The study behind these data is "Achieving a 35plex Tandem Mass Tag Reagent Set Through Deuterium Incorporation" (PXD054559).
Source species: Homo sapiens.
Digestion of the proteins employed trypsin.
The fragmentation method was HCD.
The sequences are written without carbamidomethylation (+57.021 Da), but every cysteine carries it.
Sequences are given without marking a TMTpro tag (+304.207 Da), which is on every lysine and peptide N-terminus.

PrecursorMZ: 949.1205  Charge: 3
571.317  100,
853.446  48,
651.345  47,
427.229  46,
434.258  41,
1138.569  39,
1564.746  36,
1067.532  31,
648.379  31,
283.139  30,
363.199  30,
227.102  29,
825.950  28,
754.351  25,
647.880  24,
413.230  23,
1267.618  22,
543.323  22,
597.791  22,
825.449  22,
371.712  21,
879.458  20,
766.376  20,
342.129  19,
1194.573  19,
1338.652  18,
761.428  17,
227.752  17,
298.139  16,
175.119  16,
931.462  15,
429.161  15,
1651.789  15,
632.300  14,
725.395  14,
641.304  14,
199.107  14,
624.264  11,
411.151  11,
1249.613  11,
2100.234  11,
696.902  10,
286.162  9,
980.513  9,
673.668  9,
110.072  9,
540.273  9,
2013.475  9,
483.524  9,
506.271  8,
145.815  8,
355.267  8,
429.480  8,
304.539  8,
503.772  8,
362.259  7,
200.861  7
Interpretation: EHPGQPEDSPEAEASTLDVFTER
Est. probability: 99%
Other candidates: nothing close
Modified residues: only the fixed ones; Precursor error: +0.8 ppm; Matched intensity: 74%; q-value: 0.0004; Protein match: Phosphofurin acidic cluster sorting protein 2 (PACS2, Q86VP3); Protein positions: 382-404; Neutral mass: 2844.340 Da; Stretches of unproven order: P3-G4, P6-E7, P10-E11, V19-E22
Peak identities: imm. H (110.072), y1 (175.119), internal PE-CO (199.107), internal PE (227.102), internal PGQ (283.139), b2++ (286.162), internal PEA (298.139), internal PED (342.129), b4++ (363.199), b5++ (427.229), internal PEDS (429.161), b1 (434.258), b7++ (540.273), a2 (543.323), b2 (571.317), b8++ (597.791), internal PGQPED (624.264), b9-H2O++ (632.300), b9++ (641.304), y5 (651.345), b4 (725.395), b11++ (754.351), y6 (766.376), a5 (825.449), b5 (853.446), y7 (879.458), y8 (980.513), y9 (1067.532), y10 (1138.569), b8 (1194.573), y11-H2O (1249.613), y11 (1267.618), y12 (1338.652), y14 (1564.746), y15 (1651.789)